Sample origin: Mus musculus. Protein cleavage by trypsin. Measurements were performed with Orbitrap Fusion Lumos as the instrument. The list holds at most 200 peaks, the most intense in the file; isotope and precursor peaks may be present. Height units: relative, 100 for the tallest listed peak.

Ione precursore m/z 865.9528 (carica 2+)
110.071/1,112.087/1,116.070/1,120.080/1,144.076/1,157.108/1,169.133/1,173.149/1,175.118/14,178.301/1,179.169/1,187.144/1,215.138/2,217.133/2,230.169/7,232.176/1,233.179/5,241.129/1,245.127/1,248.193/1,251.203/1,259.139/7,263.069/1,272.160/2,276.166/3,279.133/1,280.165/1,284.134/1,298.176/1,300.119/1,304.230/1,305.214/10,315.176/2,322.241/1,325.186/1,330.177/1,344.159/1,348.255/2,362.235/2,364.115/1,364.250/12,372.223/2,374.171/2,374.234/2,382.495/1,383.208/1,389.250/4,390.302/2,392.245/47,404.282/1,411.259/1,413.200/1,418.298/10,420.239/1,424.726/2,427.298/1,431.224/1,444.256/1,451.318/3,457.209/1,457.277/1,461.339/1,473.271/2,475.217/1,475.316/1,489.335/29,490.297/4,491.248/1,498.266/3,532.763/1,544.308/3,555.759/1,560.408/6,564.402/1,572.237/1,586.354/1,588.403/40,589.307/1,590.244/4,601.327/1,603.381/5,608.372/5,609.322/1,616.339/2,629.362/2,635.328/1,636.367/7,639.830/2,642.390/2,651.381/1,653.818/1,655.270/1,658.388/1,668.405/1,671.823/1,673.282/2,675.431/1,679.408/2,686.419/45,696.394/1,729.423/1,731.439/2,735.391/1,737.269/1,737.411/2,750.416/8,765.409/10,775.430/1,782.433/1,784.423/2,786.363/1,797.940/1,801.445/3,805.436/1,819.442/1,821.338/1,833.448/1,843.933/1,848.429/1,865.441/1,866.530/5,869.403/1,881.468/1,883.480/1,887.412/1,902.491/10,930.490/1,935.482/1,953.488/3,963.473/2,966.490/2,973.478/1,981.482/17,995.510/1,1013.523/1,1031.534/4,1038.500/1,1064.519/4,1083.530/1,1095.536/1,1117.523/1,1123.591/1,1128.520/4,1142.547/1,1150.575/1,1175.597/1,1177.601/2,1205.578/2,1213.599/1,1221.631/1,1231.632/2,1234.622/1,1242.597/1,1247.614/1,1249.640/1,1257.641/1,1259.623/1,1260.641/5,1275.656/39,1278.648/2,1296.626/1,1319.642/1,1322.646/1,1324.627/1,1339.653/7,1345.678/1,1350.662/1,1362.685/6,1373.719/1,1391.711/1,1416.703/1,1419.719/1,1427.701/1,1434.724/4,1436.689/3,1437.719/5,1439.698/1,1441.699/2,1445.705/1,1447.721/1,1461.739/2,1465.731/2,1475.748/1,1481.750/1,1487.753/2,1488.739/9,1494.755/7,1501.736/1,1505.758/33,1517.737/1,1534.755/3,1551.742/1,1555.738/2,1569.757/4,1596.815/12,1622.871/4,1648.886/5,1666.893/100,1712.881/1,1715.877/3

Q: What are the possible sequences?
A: (tmtpro)-SPFETDM(ox)LTLTR 99%

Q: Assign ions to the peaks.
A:
- 175.12: y1
- 276.17: y2
- 389.25: y3
- 490.30: y4
- 603.38: y5
- 750.42: y6
- 966.49: y8
- 1095.54: y9
- 1242.60: y10
- 1339.65: y11
- 392.25: b1
- 636.37: b3
- 765.41: b4
- 981.48: b6
- 1128.52: b7
- 157.11: y1-18
- 259.14: y2-17
- 372.22: y3-17
- 473.27: y4-17
- 586.35: y5-17
- 686.42: y6-64
- 801.45: y7-64
- 902.49: y8-64
- 1031.53: y9-64
- 1275.66: y11-64
- 963.47: b6-18
- 1064.52: b7-64
- 1177.60: b8-64
- 1278.65: b9-64
- 1324.63: b9-18
- 1437.72: b10-18
- 364.25: a1
- 608.37: a3
- 737.41: a4
- 953.49: a6
- 364.12: TDM(ox) internal
- 374.17: PFE internal
- 475.22: PFET internal
- 590.24: PFETD internal
- 112.09: imm(R-17)
- 120.08: imm(F)
- 305.21: intact tag

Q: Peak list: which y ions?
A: y1, y2, y3, y4, y5, y6, y8, y9, y10 and y11.

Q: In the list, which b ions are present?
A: b1, b3, b4, b6 and b7.

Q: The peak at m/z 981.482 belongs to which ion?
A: The peak at m/z 981.482 comes from b6, that is, the first 6 residues (SPFETD), charge 1+.